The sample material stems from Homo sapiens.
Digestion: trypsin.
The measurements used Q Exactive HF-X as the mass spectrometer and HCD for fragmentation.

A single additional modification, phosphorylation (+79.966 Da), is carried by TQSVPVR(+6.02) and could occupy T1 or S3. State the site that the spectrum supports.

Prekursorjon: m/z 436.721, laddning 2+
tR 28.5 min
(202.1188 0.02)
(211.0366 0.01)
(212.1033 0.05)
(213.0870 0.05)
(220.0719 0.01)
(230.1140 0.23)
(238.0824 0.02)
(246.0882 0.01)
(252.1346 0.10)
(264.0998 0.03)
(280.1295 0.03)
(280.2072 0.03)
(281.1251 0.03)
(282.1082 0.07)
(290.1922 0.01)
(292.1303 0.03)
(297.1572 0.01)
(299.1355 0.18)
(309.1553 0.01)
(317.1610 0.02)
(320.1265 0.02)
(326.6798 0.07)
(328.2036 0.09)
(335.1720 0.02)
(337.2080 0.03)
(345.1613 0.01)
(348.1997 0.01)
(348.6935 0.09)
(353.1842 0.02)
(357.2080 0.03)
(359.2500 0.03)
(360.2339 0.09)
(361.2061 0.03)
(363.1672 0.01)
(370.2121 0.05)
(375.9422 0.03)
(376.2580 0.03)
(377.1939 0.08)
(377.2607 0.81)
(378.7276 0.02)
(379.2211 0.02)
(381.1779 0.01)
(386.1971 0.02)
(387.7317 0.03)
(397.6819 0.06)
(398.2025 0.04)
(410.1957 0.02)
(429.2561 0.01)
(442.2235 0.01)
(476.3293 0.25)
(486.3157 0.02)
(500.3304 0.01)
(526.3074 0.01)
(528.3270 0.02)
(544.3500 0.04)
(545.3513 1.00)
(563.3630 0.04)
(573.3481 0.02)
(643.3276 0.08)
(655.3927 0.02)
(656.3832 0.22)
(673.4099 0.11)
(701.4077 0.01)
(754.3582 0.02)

The evidence from b2 at 230.1140, y6^2 at 386.1971 and y5 at 643.3276 fits S3 and not T1. The modified residue is S3: TQS(+79.97)VPVR(+6.02).

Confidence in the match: firm
Identified fragments: 202.1188 -> a2; 212.1033 -> b2-H2O; 213.0870 -> b2-NH3; 230.1140 -> b2; 280.2072 -> y2; 299.1355 -> b3-H3PO4; 337.2080 -> y6-H3PO4^2; 359.2500 -> y3-H2O; 360.2339 -> y3-NH3; 377.1939 -> y6-H2O^2; 377.2607 -> y3; 386.1971 -> y6^2; 387.7317 -> p-H3PO4^2; 398.2025 -> b4-H3PO4; 476.3293 -> y4; 545.3513 -> y5-H3PO4; 643.3276 -> y5; 673.4099 -> y6-H3PO4; 754.3582 -> y6-NH3